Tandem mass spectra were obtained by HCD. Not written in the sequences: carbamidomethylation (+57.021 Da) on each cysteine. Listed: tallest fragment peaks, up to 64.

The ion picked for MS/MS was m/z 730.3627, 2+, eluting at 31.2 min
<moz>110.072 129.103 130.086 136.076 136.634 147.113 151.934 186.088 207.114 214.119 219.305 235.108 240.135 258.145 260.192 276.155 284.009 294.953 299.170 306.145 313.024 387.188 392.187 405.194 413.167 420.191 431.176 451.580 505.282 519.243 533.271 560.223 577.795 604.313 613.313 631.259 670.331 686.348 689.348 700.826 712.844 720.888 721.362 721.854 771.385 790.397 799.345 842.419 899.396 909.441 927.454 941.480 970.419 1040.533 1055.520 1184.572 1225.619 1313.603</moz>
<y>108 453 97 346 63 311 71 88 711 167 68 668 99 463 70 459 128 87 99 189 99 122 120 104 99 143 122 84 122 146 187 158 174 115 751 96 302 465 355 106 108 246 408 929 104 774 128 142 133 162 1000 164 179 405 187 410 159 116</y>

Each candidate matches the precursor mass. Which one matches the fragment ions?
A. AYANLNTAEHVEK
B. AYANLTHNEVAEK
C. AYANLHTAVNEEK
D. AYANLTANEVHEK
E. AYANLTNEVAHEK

Answer: C
b and y ion matches: 13 for A, 15 for B, 22 for C, 13 for D and 13 for E.

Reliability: 99%
Assigned peaks:
m/z 110.07: immonium H
m/z 129.10: y1-H2O
m/z 130.09: y1-NH3
m/z 136.08: immonium Y
m/z 147.11: y1
m/z 186.09: AN internal
m/z 207.11: a2
m/z 214.12: VN internal
m/z 235.11: b2
m/z 258.15: y2-H2O
m/z 276.16: y2
m/z 299.17: ANL internal
m/z 306.15: b3
m/z 387.19: y3-H2O
m/z 405.19: y3
m/z 420.19: b4
m/z 519.24: y4
m/z 533.27: b5
m/z 577.80: y10 2+
m/z 604.31: y11-H2O 2+
m/z 613.31: y11 2+
m/z 670.33: b6
m/z 689.35: y6
m/z 721.36: precursor-H2O 2+
m/z 721.85: precursor-NH3 2+
m/z 771.39: b7
m/z 790.40: y7
m/z 842.42: b8
m/z 909.44: y8-H2O
m/z 927.45: y8
m/z 941.48: b9
m/z 1040.53: y9
m/z 1055.52: b10
m/z 1184.57: b11
m/z 1225.62: y11
m/z 1313.60: b12